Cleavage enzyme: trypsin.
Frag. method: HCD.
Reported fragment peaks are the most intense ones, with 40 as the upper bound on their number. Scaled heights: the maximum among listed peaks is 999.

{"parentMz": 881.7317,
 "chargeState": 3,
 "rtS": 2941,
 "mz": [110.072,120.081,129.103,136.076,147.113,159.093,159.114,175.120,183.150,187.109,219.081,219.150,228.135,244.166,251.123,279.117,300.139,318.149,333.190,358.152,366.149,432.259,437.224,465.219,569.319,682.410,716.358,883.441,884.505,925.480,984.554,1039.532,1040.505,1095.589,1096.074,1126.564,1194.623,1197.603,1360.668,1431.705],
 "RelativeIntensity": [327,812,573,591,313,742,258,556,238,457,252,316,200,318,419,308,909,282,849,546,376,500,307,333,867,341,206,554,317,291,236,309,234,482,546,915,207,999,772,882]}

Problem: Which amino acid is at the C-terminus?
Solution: That is arginine (R).

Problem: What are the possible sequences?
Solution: VSMFVDDM[Oxidation]DGVAYASNNEIHVSAR
How sure: 0.99

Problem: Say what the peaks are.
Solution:
* 110.072 = Imm-H
* 120.081 = Imm-F
* 136.076 = Imm-Y
* 159.114 = a2
* 175.120 = y1
* 187.109 = b2
* 219.081 = int. SM
* 228.135 = int. GVA
* 251.123 = int. MF-CO
* 279.117 = int. MF
* 300.139 = b3-H2O
* 318.149 = b3
* 333.190 = y3
* 366.149 = int. SMF
* 432.259 = y4
* 437.224 = a4
* 465.219 = b4
* 569.319 = y5
* 716.358 = y13^2
* 1039.532 = y9
* 1126.564 = y10
* 1197.603 = y11
* 1360.668 = y12
* 1431.705 = y13

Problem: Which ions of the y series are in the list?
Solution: y1, y3, y4, y5, y9, y10, y11, y12 and y13.

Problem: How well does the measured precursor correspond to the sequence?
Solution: Using the theoretical m/z of 881.7320, one obtains an error of -0.3 ppm.